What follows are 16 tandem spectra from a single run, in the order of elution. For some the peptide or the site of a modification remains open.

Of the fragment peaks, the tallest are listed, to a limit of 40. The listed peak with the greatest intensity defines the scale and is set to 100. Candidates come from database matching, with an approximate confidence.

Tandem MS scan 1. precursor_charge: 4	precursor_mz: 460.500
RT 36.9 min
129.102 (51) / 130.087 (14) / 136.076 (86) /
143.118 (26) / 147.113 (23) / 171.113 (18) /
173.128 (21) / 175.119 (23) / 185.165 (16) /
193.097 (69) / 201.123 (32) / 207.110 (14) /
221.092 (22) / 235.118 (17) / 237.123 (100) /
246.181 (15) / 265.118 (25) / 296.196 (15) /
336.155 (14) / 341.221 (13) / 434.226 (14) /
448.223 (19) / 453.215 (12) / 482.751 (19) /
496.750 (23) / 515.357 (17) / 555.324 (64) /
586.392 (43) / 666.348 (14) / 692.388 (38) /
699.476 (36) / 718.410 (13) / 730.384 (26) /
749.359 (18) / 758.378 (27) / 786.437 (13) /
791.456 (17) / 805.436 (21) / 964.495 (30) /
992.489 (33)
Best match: TYAVIS[Formyl]IVPHGGEKPSR
Certainty: 0.20
Next best: TYAVISIVPHGGEKPS[Formyl]R - 0.20
Localization is not certain.
Neutral mass: 1837.971 Da
Matched peaks for the leading candidate: imm(Y) = 136.076; y1 = 175.119; a2 = 237.123; b2 = 265.118; b3 = 336.155; y8++ = 434.226; y9++ = 482.751; y7 = 730.384; y9 = 964.495

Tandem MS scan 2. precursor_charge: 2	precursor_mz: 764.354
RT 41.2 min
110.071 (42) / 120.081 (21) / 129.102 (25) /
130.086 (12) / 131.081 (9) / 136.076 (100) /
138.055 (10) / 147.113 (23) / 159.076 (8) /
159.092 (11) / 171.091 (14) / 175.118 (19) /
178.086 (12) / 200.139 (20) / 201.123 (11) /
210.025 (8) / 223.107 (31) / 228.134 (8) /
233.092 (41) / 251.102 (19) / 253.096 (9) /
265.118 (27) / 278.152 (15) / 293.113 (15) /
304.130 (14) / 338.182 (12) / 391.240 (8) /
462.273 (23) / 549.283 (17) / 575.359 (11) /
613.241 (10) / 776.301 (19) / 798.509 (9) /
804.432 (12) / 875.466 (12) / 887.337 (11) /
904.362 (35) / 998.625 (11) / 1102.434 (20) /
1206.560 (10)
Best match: YSASS[Formyl]EANDIALMK
Certainty: 0.45
Next best: YSAS[Formyl]SEANDIALMK - 0.45
Localization is not certain.
Neutral mass: 1526.693 Da
Matched peaks for the leading candidate: y1-H2O = 129.102; y1-NH3 = 130.086; int(SA-CO) = 131.081; imm(Y) = 136.076; y1 = 147.113; int(SA) = 159.076; a2 = 223.107; b2-H2O = 233.092; b2 = 251.102; y2 = 278.152; b3-H2O = 304.130; y3 = 391.240; y4 = 462.273; y5 = 575.359; y7 = 804.432; y8 = 875.466; y11 = 1206.560

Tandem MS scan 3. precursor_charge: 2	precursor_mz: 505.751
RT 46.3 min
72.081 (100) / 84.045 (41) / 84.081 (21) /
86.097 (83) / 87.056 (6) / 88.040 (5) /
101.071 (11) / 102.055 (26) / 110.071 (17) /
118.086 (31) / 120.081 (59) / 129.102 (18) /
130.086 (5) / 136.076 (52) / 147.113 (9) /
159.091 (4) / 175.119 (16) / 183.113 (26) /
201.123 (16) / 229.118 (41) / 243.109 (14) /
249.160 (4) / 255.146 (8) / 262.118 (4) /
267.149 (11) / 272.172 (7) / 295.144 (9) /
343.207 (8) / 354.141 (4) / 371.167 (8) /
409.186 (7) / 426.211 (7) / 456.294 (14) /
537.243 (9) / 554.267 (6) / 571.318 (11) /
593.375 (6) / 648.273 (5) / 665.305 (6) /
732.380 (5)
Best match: FFNQQVEV
Certainty: 0.98
Calculated monoisotopic mass: 1009.4869 Da
Bond coverage: 5 of 7
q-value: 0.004
Protein match: Zona pellucida binding protein (ZPBP, A0AC11BD33)
Organism: Ovis aries
Neutral mass: 1009.487 Da
Residues whose order the peaks leave open: V6-E7
Matched peaks: imm(V) = 72.081; imm(E-H2O) = 84.045; imm(N) = 87.056; imm(Q) = 101.071; imm(E) = 102.055; y1 = 118.086; imm(F) = 120.081; y2-H2O = 229.118; a2 = 267.149; b2 = 295.144; int(NQQ) = 371.167; b3 = 409.186; b4 = 537.243; b5-NH3 = 648.273; b5 = 665.305

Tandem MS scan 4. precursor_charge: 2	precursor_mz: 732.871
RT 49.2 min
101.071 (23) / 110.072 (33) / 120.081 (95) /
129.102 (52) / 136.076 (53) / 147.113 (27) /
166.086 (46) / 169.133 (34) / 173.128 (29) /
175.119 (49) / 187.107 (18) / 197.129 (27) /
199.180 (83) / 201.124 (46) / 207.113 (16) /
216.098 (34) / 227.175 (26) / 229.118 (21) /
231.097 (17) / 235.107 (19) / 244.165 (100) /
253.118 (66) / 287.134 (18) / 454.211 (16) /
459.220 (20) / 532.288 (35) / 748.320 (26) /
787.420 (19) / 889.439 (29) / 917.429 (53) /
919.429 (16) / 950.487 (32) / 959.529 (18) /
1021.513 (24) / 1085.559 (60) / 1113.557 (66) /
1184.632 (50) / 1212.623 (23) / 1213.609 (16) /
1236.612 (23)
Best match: VTMTRPC[Carbamidomethyl]APVVSF
Certainty: 0.90
Calculated monoisotopic mass: 1463.7265 Da
Bond coverage: 5 of 12
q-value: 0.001
Neutral mass: 1463.727 Da
Residues whose order the peaks leave open: V1-T2, M3-A8, P9-V10
Matched peaks: imm(F) = 120.081; y1 = 166.086; a2 = 173.128; b2 = 201.124; y2-H2O = 235.107; y2 = 253.118; b8++ = 459.220; a8 = 889.439; b8 = 917.429; a10 = 1085.559; b10 = 1113.557; a11 = 1184.632; b11 = 1212.623

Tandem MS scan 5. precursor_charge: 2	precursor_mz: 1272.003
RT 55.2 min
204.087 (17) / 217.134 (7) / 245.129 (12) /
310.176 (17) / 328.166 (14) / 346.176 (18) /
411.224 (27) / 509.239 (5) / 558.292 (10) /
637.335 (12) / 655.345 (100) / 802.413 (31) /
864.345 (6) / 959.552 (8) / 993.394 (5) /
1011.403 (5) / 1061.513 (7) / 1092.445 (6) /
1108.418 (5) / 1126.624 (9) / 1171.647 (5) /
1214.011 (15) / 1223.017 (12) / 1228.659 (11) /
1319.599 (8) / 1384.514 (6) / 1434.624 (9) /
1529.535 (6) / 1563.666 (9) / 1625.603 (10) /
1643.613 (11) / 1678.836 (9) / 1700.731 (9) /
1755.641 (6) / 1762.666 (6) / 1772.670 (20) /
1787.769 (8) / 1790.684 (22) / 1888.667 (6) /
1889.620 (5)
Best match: DKSS[Phospho]EESHEDEEC[Carbamidomethyl]VFPFTYK
Certainty: 0.45
Next best: DKS[Phospho]SEESHEDEEC[Carbamidomethyl]VFPFTYK - 0.45
Localization is not certain.
Protein match: Binder of sperm 1 (rsvp14, B7VBV2)
Organism: Ovis aries
Neutral mass: 2541.991 Da
Matched peaks for the leading candidate: int(FP-CO) = 217.134; int(FP) = 245.129; y2 = 310.176; int(PFT-H2O) = 328.166; int(PFT) = 346.176; y3 = 411.224; int(PFTY) = 509.239; y4 = 558.292; y5-H2O = 637.335; y5 = 655.345; y6 = 802.413; b9-H3PO4 = 1011.403; y8 = 1061.513; b18-H2O++ = 1108.418; precursor-H3PO4++ = 1223.017; y10 = 1319.599; b12-H3PO4 = 1384.514; y11 = 1434.624; y12 = 1563.666; b14-H3PO4 = 1643.613; y13 = 1700.731; y14 = 1787.769; b15-H3PO4 = 1790.684; b15 = 1888.667

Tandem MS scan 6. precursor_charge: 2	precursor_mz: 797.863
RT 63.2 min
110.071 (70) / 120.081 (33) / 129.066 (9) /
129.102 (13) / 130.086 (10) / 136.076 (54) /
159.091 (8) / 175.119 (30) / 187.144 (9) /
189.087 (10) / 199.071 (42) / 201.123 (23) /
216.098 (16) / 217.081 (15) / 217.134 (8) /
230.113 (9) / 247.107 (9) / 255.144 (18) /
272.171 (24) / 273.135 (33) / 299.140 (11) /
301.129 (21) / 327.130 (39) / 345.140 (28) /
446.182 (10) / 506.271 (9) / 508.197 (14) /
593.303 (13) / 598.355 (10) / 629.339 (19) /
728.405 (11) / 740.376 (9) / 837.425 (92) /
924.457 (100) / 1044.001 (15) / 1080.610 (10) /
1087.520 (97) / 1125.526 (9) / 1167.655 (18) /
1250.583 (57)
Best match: DTQYYSPFSSFPR
Certainty: 0.99
Calculated monoisotopic mass: 1593.7100 Da
Bond coverage: 10 of 12
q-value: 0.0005
Neutral mass: 1593.711 Da
Residues whose order the peaks leave open: D1-T2, S10-F11
Matched peaks: imm(F) = 120.081; imm(Y) = 136.076; y1 = 175.119; a2 = 189.087; b2-H2O = 199.071; b2 = 217.081; int(TQ) = 230.113; y2-NH3 = 255.144; y2 = 272.171; b3-H2O = 327.130; b3 = 345.140; y4 = 506.271; y5 = 593.303; y6 = 740.376; y7 = 837.425; y8 = 924.457; y9 = 1087.520; y10 = 1250.583

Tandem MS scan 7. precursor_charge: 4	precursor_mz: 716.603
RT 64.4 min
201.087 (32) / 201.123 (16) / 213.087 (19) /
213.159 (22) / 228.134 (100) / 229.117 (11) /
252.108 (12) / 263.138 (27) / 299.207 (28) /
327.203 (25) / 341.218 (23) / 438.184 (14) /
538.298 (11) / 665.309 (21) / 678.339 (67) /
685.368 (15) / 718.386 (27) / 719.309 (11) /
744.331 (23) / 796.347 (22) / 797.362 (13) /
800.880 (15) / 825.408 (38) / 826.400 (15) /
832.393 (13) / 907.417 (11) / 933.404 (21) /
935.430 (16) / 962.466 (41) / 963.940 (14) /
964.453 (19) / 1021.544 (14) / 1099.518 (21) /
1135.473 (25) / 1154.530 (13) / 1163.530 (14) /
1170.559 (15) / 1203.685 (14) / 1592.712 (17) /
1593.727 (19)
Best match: VGAVIVEQD[Dehydrated]GAHLGLTSVSDHMNLC[Carbamidomethyl]MK
Certainty: 0.30
Neutral mass: 2862.383 Da
Matched peaks: b3 = 228.134; a4 = 299.207; b4 = 327.203; int(GAVI) = 341.218; y3 = 438.184; y5 = 665.309; y6 = 796.347; y7 = 933.404; b11 = 1021.544; y9 = 1135.473; y21-NH3++ = 1154.530; y14 = 1592.712; y14 isotope = 1593.727

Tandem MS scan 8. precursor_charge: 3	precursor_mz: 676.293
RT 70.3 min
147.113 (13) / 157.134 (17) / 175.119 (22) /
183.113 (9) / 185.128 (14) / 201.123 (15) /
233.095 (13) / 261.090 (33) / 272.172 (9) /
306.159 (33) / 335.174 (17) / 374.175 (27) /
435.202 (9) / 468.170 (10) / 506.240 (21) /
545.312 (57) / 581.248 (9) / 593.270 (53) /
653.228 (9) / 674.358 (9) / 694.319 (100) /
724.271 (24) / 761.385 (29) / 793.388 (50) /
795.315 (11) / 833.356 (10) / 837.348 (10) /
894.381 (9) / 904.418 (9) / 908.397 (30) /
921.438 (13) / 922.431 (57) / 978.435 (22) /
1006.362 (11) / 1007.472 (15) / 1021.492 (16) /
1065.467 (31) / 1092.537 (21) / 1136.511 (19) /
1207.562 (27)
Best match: IAS[Phospho]EMAHDAVEVTSAEMR
Certainty: 0.90
Calculated monoisotopic mass: 2025.8537 Da
Bond coverage: 12 of 17
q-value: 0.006
Protein match: Uncharacterized protein (JEQ12_019975, A0A6P3TAY9)
Organism: Ovis aries
Neutral mass: 2025.857 Da
Residues whose order the peaks leave open: I1-A2, S3-H7
Matched peaks: a2 = 157.134; y1 = 175.119; int(VT-H2O) = 183.113; b2 = 185.128; int(VT) = 201.123; int(EM-CO) = 233.095; int(EM) = 261.090; y2 = 306.159; y3 = 435.202; b8++ = 468.170; y4 = 506.240; y5 = 593.270; y6 = 694.319; y7 = 793.388; b8-H3PO4 = 837.348; y8-H2O = 904.418; b9-H3PO4 = 908.397; y8 = 922.431; b9 = 1006.362; y9 = 1021.492; y10 = 1092.537; b11-H3PO4 = 1136.511; y11 = 1207.562

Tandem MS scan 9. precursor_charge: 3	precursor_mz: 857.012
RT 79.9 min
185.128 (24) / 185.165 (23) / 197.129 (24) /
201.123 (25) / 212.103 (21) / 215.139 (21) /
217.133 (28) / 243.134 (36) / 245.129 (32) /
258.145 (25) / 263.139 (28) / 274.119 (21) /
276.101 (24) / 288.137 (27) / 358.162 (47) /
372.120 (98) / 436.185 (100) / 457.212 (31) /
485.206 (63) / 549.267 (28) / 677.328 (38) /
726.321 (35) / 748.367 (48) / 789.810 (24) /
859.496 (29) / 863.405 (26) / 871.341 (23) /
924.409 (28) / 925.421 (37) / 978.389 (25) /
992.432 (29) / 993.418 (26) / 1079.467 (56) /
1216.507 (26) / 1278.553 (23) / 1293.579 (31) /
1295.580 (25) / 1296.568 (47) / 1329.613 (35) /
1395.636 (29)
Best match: C[Pyro-carbamidomethyl]DLLEDVYDC[Carbamidomethyl]SHSEDAGAIC[Carbamidomethyl]EK
Certainty: 0.70
Neutral mass: 2568.014 Da
Matched peaks: int(AI) = 185.128; int(LE-CO) = 215.139; int(LE) = 243.134; y2-H2O = 258.145; int(VY) = 263.139; int(LED) = 358.162; b3 = 372.120; y3 = 436.185; a4 = 457.212; b4 = 485.206; y4 = 549.267; y6 = 677.328; y7 = 748.367; y14++ = 789.810; y15++ = 871.341; y17++ = 978.389; y9 = 992.432; y10 = 1079.467

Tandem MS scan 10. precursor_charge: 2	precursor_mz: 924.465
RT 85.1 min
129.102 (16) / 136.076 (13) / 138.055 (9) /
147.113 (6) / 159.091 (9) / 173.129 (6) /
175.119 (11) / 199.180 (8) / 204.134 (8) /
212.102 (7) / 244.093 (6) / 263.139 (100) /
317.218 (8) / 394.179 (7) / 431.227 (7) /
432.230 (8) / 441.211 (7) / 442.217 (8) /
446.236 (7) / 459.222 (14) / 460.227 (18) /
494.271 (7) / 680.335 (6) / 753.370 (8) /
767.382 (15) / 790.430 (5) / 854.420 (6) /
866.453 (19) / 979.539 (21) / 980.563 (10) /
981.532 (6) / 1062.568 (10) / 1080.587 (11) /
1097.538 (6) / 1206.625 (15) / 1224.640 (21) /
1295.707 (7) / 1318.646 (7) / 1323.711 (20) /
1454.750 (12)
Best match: IISGVHC[Carbamidomethyl]VLTSGVMMPF
Certainty: 0.99
Calculated monoisotopic mass: 1846.9144 Da
Bond coverage: 8 of 16
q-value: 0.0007
Protein match: Inactive ribonuclease-like protein 9 (JEQ12_017984, A0A836D054)
Organism: Ovis aries
Neutral mass: 1846.915 Da
Residues whose order the peaks leave open: I1-C7, S11-G12, P16-F17
Matched peaks: a2 = 199.180; y2 = 263.139; y3 = 394.179; b7 = 767.382; b8 = 866.453; b9 = 979.539; b10-H2O = 1062.568; b10 = 1080.587; b12-H2O = 1206.625; b12 = 1224.640; a13 = 1295.707; b13 = 1323.711; b14 = 1454.750

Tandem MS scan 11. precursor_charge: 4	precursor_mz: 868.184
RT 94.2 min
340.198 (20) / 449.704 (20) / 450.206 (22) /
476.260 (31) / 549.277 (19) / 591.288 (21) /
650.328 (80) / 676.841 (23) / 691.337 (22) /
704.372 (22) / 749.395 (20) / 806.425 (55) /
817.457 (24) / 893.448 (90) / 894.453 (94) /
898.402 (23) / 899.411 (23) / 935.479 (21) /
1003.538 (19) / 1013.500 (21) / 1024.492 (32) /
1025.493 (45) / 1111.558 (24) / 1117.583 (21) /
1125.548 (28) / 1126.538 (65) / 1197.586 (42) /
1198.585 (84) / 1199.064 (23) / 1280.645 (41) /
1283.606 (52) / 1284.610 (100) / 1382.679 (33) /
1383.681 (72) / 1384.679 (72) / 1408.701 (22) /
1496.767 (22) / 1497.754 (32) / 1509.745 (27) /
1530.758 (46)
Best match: no reliable match
Neutral mass: 3468.707 Da

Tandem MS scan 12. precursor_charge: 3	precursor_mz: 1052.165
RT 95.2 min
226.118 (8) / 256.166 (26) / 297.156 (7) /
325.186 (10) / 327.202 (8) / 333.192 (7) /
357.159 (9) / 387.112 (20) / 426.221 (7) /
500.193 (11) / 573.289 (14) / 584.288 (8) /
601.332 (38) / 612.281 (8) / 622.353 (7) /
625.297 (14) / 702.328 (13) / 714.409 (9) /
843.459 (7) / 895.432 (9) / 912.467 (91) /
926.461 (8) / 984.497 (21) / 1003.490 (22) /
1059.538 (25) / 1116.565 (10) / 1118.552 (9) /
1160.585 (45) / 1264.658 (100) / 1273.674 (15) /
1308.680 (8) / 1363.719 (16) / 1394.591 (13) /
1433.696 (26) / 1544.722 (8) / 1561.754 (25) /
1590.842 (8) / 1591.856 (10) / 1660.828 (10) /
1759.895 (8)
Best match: VGVVDC[Carbamidomethyl]FDTNTGEVVQC[Carbamidomethyl]ITFPIEFNHR as its M+1 isotope
Certainty: 0.90
Calculated monoisotopic mass: 3152.4696 Da
Bond coverage: 12 of 26
Neutral mass: 3153.473 Da (M+1 peak)
Residues whose order the peaks leave open: V1-V3, V4-E13, P21-I22, N25-R27
Matched peaks: b3 = 256.166; int(VVQ) = 327.202; y3 = 426.221; y4 = 573.289; b6-H2O = 612.281; y5 = 702.328; y7 = 912.467; y8 = 1059.538; y9 = 1160.585; y10 = 1273.674; b13 = 1394.591; y11 = 1433.696; y12-NH3 = 1544.722; y12 = 1561.754; y13 = 1660.828; y14 = 1759.895

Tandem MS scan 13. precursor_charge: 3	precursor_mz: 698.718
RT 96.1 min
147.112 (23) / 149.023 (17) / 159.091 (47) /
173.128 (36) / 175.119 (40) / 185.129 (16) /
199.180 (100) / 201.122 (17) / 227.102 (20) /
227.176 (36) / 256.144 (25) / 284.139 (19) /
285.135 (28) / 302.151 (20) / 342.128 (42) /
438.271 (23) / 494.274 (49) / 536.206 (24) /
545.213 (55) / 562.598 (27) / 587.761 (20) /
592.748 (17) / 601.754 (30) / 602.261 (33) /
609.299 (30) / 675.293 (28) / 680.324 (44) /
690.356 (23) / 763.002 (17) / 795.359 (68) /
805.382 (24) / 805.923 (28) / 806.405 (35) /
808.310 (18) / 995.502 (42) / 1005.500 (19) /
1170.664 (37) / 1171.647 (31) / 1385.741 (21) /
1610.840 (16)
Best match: IILGSPEDVTEFLEIYKK
Certainty: 0.80
Neutral mass: 2093.132 Da
Matched peaks: y1 = 147.112; a2 = 199.180; b2 = 227.176; int(PED) = 342.128; y3 = 438.271; y13++ = 805.923; y13 = 1610.840

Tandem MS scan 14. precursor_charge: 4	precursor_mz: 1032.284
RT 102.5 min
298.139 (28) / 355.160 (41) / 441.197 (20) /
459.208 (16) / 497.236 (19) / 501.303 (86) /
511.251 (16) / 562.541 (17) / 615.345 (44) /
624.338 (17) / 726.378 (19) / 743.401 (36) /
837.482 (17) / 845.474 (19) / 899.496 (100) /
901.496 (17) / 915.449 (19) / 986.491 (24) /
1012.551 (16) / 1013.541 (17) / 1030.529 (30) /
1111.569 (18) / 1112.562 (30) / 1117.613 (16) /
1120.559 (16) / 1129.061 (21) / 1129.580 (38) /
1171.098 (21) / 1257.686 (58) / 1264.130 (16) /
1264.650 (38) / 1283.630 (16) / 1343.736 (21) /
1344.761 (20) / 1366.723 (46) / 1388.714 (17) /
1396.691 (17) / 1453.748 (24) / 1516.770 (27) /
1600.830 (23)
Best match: EYKLPDGNIVPIGDQLYQAPEALFSPEQLGVQNPGLSK as its M+1 isotope
Certainty: 0.85
Calculated monoisotopic mass: 4124.1106 Da
Bond coverage: 10 of 37
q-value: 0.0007
Protein match: Actin related protein T2 (ACTRT2, A0AC11D443)
Organism: Ovis aries
Neutral mass: 4125.107 Da (M+1 peak)
Residues whose order the peaks leave open: E1-I9, P11-E21, A22-L23, P26-L29, G30-V31, P34-K38
Matched peaks: int(APE) = 298.139; int(PEQ) = 355.160; int(PDGNI) = 497.236; y5 = 501.303; int(PIGDQ) = 511.251; y6 = 615.345; int(PIGDQL) = 624.338; y7-NH3 = 726.378; y7 = 743.401; y9 = 899.496; b9 = 1030.529; b10-H2O = 1111.569; b10-NH3 = 1112.562; b10 = 1129.580; b21++ = 1171.098; y13 = 1366.723; y14 = 1453.748; y15 = 1600.830

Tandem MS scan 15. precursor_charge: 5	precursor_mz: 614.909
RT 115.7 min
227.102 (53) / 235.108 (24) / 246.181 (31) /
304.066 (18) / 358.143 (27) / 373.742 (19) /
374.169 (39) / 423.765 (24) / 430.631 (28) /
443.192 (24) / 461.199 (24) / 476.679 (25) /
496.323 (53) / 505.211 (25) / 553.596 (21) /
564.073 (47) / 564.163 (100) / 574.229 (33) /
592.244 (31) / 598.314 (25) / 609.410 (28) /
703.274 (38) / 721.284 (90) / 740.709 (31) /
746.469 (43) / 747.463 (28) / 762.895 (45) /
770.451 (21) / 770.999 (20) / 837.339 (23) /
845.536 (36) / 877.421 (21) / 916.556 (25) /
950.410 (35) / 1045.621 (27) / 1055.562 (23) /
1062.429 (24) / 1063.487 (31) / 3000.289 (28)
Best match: MPEFSELQDC[Carbamidomethyl]FREELLEAVHLHLVK as its M+1 isotope
Certainty: 0.90
Calculated monoisotopic mass: 3068.5100 Da
Bond coverage: 10 of 24
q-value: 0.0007
Neutral mass: 3069.509 Da (M+1 peak)
Residues whose order the peaks leave open: M1-E3, L7-L16, E17-A18, H22-L23, V24-K25
Matched peaks: y2 = 246.181; b3 = 358.143; y6++ = 373.742; int(PEF) = 374.169; y4 = 496.323; b4 = 505.211; b5-H2O = 574.229; b5 = 592.244; y5 = 609.410; b6-H2O = 703.274; b6 = 721.284; y6 = 746.469; y7 = 845.536; y9 = 1045.621

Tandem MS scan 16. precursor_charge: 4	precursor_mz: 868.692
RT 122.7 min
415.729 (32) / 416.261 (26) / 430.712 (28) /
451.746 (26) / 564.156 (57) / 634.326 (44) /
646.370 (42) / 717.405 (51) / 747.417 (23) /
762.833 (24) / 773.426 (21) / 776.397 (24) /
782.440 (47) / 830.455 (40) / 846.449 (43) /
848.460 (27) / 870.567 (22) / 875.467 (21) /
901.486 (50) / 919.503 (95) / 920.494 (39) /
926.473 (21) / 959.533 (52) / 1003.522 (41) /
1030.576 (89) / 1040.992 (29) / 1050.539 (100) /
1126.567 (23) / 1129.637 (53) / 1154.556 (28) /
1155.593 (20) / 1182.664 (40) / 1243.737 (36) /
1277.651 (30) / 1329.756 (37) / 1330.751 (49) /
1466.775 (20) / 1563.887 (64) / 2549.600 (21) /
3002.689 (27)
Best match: THGPQLLTAMIGGLDDGDDPHSLVALEAMVGLAR as its M+1 isotope
Certainty: 0.99
Calculated monoisotopic mass: 3469.7334 Da
Bond coverage: 17 of 33
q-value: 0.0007
Neutral mass: 3470.739 Da (M+1 peak)
Residues whose order the peaks leave open: T1-L6, D15-D19, P20-H21, S22-L23, M29-V30, G31-R34
Matched peaks: b8-H2O++ = 415.729; y4 = 416.261; b9-NH3++ = 451.746; b6 = 634.326; y6 = 646.370; y7 = 717.405; b7 = 747.417; y15-H2O++ = 773.426; y15++ = 782.440; b8-H2O = 830.455; y8 = 846.449; b8 = 848.460; b9-H2O = 901.486; b9 = 919.503; y9 = 959.533; y10 = 1030.576; y20++ = 1040.992; b10 = 1050.539; y11 = 1129.637; y23++ = 1154.556; b13 = 1277.651; y13 = 1329.756; y13 isotope = 1330.751; y29-H2O++ = 1466.775; y15 = 1563.887

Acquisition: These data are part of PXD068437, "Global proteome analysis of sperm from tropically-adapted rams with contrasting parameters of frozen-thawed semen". Origin (species): Ovis aries. Experimental condition: strain: hair sheep. Digestion: trypsin. MS used: Q Exactive Plus.